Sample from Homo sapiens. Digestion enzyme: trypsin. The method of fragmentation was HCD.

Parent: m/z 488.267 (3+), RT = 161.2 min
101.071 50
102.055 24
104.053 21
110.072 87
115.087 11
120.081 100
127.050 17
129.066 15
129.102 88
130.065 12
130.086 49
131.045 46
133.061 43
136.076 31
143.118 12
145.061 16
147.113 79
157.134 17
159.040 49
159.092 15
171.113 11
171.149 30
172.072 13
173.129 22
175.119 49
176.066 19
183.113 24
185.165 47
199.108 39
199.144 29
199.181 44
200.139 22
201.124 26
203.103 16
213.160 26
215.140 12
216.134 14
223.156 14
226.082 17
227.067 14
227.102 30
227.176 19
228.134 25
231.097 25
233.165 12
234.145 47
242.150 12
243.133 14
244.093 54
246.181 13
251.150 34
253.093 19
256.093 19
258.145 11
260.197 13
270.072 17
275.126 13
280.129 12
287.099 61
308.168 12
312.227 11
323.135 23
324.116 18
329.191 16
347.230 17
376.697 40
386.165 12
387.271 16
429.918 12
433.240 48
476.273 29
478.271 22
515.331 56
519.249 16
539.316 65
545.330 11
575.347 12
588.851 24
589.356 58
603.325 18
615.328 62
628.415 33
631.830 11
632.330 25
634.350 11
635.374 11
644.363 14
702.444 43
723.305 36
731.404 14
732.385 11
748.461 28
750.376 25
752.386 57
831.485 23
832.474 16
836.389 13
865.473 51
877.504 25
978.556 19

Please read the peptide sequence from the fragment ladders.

Taking the precursor at m/z 488.267 with its charge of 3+, we get a neutral mass of 1461.779 Da.

Starting from water plus a proton (19.018), the y series reads from the C-terminus:
y1 147.113: +128.095 = K
y2 234.145: +87.032 = S
y3 347.230: +113.085 = L/I
y4 478.271: +131.041 = M
y5 615.328: +137.057 = H
y6 752.386: +137.058 = H
y7 865.473: +113.087 = L/I
y8 978.556: +113.083 = L/I
From the last y ion to the intact peptide (MH+): 484.23 = unidentified residues

b series, read from the N-terminus, beginning at a proton (1.007):
b1 159.040: +158.033 = D with the terminal +43.01
b2 287.099: +128.059 = Q
b3 386.165: +99.066 = V

Given the precursor mass, the b ion at 386.165 and the y ion at 978.556 break bonds that are 99.07 apart: V

The peptide that matches is (carb)-DQVVILHHMLSK, with a calculated mass of 1461.776 Da. The ladders do not distinguish L from I.

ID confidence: very high, 99%
Fragment matches: imm Q = 101.07, imm M = 104.05, imm H = 110.07, y1-H2O = 129.10, y1-NH3 = 130.09, a1 = 131.05, y1 = 147.11, b1 = 159.04, y2-H2O = 216.13, y2 = 234.15, b2-NH3 = 270.07, b2 = 287.10, y5^2 = 308.17, internal-VVI = 312.23, y3 = 347.23, y6^2 = 376.70, b3 = 386.17, y7^2 = 433.24, y4 = 478.27, internal-LHHM = 519.25, y9^2 = 539.32, y10^2 = 588.85, y5 = 615.33, y11-NH3^2 = 644.36, y6 = 752.39, y7 = 865.47, y8 = 978.56